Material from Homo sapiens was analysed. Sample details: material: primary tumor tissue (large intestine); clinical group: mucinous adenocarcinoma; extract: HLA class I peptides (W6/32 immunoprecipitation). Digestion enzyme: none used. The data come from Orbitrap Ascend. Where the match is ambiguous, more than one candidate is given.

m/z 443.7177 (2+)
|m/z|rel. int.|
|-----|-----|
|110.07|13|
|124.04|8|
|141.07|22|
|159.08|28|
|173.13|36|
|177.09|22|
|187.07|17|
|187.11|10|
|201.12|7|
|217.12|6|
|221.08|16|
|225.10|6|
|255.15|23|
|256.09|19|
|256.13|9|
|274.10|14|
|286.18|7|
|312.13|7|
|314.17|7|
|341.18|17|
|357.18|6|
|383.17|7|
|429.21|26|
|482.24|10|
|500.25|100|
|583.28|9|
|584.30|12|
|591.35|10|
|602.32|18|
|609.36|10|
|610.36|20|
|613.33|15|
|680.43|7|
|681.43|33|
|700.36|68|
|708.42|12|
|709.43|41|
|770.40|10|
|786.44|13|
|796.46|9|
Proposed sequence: GESIASSHV, 99%
Modified residues: none
Chemical formula: C36H59N11O15
Monoisotopic mass: 885.4192 Da
Precursor error: +1.8 ppm
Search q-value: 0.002
Source protein: Very large A-kinase anchor protein (CRYBG3, Q68DQ2)
Species: Homo sapiens
Marked peaks:
ion	m/z
y2	255.15
y4	429.21
y5	500.25
y6	613.33
y7	700.36
b2	187.07
b3	274.10
y5-H2O	482.24
b3-H2O	256.09
a2	159.08
internal SI-CO	173.13
internal SI	201.12
internal SH	225.10
internal SSH	312.13
internal ASSH	383.17
H immonium	110.07